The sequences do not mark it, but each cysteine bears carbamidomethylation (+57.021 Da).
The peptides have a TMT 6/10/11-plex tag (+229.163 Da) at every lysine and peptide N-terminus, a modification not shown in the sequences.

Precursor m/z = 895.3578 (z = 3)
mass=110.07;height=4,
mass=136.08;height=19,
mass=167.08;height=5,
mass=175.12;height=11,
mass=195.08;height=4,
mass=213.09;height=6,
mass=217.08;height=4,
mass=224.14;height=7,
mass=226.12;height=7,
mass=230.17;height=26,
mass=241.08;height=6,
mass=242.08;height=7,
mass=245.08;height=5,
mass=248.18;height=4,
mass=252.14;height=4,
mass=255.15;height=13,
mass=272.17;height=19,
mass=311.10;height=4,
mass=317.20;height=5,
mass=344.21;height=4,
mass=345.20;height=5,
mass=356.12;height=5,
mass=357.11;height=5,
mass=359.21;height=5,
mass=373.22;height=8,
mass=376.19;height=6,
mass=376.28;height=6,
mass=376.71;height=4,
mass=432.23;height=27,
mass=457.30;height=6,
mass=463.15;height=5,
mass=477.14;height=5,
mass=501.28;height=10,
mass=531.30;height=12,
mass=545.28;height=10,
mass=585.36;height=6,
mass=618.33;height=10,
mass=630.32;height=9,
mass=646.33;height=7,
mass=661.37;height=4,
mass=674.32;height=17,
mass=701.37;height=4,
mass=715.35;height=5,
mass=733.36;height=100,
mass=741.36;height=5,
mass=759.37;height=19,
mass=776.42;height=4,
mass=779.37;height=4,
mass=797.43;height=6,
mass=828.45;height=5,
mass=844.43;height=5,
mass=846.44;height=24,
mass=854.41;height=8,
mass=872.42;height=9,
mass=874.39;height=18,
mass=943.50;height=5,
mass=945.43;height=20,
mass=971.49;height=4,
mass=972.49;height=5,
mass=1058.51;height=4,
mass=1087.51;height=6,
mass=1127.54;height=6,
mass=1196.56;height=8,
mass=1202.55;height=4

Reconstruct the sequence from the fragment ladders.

The 3+ precursor at m/z 895.3578 corresponds to a neutral mass of 2683.052 Da.

y ladder from the C-terminus, baseline water + proton = 19.018:
y1 175.12: +156.10 = R
y2 272.17: +97.05 = P
y3 373.22: +101.05 = T
y4 501.28: +128.06 = Q
y5 630.32: +129.04 = E
y6 759.37: +129.05 = E
y7 874.39: +115.02 = D
y8 945.43: +71.04 = A
y9 1058.51: +113.08 = L/I
From the final y ion to the full peptide (MH+): 1625.55 = residues left unassigned

b series, reading in from the N-terminus, initial value a proton (1.007):
b1 317.20: +316.19 = S with the terminal +229.16
b2 432.23: +115.03 = D
b3 531.30: +99.07 = V
b4 618.33: +87.03 = S
b5 733.36: +115.03 = D
b6 846.44: +113.08 = L/I

Across the two ladders, b 846.44 to the complement of y 1058.51: 780.12 = residues left unassigned

So far the sequence reads SDVSDL[gap 780.12]LADEEQTPR, with masses in place of the unread parts. Mass does not tell L from I, so L stands for either.

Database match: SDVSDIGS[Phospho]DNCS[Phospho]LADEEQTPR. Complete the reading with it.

780.12 Da is GS[Phospho]DNC[Carbamidomethyl]S[Phospho], whose residues add up to 780.119.
Peptide mass: 2683.056 Da (calculated).

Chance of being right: 0.99
Fragment assignments: y1 = 175.12; y2 = 272.17; y3 = 373.22; y4 = 501.28; y5 = 630.32; y6 = 759.37; y7 = 874.39; y8 = 945.43; y9 = 1058.51; b1 = 317.20; b2 = 432.23; b3 = 531.30; b4 = 618.33; b5 = 733.36; b6 = 846.44; y2-NH3 = 255.15; y6-H2O = 741.36; y10-H3PO4 = 1127.54; b5-H2O = 715.35; b8-H3PO4 = 972.49; b9-H3PO4 = 1087.51; internal DE-CO = 217.08; internal DE = 245.08; intact tag = 230.17